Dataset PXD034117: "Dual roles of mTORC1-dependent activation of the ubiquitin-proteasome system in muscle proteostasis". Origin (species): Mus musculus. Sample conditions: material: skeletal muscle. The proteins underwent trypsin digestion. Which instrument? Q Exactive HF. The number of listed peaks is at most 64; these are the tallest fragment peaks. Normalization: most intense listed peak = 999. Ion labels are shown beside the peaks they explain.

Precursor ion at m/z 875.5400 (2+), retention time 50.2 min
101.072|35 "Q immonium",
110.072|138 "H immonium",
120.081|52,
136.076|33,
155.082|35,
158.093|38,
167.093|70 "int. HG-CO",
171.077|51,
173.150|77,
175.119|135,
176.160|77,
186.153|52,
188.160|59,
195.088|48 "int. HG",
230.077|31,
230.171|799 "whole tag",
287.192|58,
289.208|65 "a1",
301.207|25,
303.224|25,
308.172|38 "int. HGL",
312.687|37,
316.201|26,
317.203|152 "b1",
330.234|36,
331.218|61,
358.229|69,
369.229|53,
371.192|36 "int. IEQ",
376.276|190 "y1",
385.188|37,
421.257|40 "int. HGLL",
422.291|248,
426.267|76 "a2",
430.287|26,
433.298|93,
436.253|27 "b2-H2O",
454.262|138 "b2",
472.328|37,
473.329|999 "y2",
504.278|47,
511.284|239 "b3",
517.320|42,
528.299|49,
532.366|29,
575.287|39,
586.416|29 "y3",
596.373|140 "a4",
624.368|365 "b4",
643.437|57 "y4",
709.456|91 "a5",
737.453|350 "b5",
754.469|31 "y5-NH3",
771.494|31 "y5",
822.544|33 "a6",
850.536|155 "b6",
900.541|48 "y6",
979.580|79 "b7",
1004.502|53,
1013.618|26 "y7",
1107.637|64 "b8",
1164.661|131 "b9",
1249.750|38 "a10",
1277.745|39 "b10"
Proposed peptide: (tmt)-SHGLLIEQGIPK(tmt), probability 99%
Molecular formula: C74[13C]8H138N18[15N]2O21
Theoretical neutral mass: 1749.0554 Da
Mass error: +5.7 ppm
Bond coverage: 11 of 11
Precursor neutral mass: 1749.065 Da
Residues whose order the peaks leave open: none